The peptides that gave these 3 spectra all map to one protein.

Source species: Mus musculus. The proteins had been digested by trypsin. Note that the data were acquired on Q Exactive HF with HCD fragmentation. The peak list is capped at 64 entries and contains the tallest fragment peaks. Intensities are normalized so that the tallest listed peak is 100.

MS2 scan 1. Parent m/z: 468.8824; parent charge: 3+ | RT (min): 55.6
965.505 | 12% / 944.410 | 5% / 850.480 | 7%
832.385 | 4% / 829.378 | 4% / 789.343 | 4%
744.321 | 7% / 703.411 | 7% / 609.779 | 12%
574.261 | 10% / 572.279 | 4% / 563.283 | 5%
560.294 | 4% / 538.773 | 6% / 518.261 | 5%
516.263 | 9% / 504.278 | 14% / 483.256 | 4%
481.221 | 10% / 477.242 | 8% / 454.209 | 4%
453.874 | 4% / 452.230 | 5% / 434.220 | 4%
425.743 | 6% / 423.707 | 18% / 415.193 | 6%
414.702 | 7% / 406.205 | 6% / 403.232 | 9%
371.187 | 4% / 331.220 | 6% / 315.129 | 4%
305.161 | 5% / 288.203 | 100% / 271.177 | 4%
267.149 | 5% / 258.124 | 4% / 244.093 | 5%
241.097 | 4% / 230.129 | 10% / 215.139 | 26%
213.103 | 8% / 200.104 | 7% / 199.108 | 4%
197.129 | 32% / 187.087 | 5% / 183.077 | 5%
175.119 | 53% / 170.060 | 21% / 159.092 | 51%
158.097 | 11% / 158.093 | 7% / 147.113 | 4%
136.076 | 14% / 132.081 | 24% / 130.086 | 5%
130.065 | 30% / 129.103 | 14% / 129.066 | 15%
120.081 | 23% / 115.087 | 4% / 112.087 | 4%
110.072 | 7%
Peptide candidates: {"WAWDQEEERR": 0.99}
Fragment matches: 112.09: immonium R-NH3, 158.09: y1-NH3, 159.09: immonium W, 175.12: y1, 230.13: a2, 258.12: b2, 331.22: y2, 414.70: y6-H2O^2, 415.19: y6-NH3^2, 423.71: y6^2, 481.22: y7^2, 572.28: y4-NH3, 574.26: y8^2, 609.78: y9^2, 829.38: y6-NH3, 944.41: y7-NH3

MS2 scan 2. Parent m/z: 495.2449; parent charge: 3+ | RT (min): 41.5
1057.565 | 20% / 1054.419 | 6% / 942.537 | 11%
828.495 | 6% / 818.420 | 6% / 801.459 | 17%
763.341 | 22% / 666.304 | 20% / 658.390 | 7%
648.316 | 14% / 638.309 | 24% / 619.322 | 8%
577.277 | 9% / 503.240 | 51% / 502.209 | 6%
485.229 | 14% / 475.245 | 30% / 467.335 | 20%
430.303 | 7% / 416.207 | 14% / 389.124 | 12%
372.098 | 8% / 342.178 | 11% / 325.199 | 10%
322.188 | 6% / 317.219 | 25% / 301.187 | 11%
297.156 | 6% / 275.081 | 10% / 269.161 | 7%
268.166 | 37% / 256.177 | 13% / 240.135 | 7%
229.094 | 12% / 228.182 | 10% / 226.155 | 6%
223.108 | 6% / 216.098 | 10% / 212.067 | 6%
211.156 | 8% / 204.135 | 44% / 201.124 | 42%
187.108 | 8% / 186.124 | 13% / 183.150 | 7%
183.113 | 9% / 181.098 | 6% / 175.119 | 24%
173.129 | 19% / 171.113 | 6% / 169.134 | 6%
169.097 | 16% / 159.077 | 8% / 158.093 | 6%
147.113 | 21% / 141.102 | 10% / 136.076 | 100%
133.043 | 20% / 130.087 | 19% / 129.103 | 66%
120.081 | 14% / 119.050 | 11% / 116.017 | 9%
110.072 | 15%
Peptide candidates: {"RVC(+57.02)SYC(+57.02)NNILGK": 0.99}
Fragment matches: 120.08: b2-NH3^2, 129.10: y1-H2O, 130.09: y1-NH3, 133.04: immonium C(cam), 136.08: immonium Y, 147.11: y1, 186.12: y2-H2O, 187.11: y2-NH3, 204.14: y2, 228.18: a2, 256.18: b2, 317.22: y3, 342.18: int(NNI), 389.12: int(C(+57.02)NN), 416.21: b3, 430.30: y4, 475.25: a4, 485.23: b4-H2O, 502.21: int(C(+57.02)NNI), 503.24: b4, 638.31: a5, 658.39: y6, 666.30: b5, 818.42: y7, 1054.42: b8

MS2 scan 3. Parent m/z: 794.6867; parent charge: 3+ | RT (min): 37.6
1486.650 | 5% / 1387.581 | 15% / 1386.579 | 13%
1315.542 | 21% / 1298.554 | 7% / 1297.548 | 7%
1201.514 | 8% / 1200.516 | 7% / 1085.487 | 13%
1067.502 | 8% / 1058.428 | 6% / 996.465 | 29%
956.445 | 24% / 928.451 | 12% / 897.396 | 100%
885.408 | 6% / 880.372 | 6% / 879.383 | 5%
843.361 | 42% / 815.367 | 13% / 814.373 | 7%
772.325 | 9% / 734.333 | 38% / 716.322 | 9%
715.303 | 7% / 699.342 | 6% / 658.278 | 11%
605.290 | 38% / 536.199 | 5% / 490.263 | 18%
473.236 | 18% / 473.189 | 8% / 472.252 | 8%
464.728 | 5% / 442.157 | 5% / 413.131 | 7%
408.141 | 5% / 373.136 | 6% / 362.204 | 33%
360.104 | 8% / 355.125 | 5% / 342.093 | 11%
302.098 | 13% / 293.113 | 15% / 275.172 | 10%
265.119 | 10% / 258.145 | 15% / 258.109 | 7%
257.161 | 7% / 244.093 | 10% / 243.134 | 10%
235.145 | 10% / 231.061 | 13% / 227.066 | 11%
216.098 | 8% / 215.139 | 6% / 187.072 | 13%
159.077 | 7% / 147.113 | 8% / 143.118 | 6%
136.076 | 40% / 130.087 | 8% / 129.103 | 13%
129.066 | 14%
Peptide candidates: {"AGEEDRGQLEDDAVYEDQSQK": 0.99}
Fragment matches: 129.07: b2, 129.10: y1-H2O, 130.09: y1-NH3, 136.08: immonium Y, 147.11: y1, 159.08: int(GE-CO), 187.07: int(GE), 215.14: int(LE-CO), 216.10: int(QS), 231.06: int(DD), 243.13: int(LE), 244.09: int(DQ), 257.16: y2-H2O, 258.11: b3, 258.15: y2-NH3, 265.12: int(YE-CO), 275.17: y2, 293.11: int(YE), 302.10: int(DDA), 342.09: int(EDD-H2O), 355.13: int(EDQ-H2O), 360.10: int(EDD), 362.20: y3, 373.14: int(EDQ), 408.14: int(YED), 472.25: y4-H2O, 473.19: int(LEDD), 473.24: y4-NH3, 490.26: y4, 536.20: int(YEDQ), 605.29: y5, 658.28: b6, 715.30: b7, 716.32: y6-H2O, 734.33: y6, 815.37: a8, 843.36: b8, 879.38: y7-H2O, 880.37: y7-NH3, 897.40: y7, 928.45: a9, 956.45: b9, 996.47: y8, 1067.50: y9, 1085.49: b10, 1200.52: b11, 1201.51: b11 iso1, 1297.55: y11, 1298.55: y11 iso1, 1315.54: b12, 1386.58: b13, 1387.58: b13 iso1

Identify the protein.
LIM domain only 7 (Lmo7, A0AAQ4VMW3).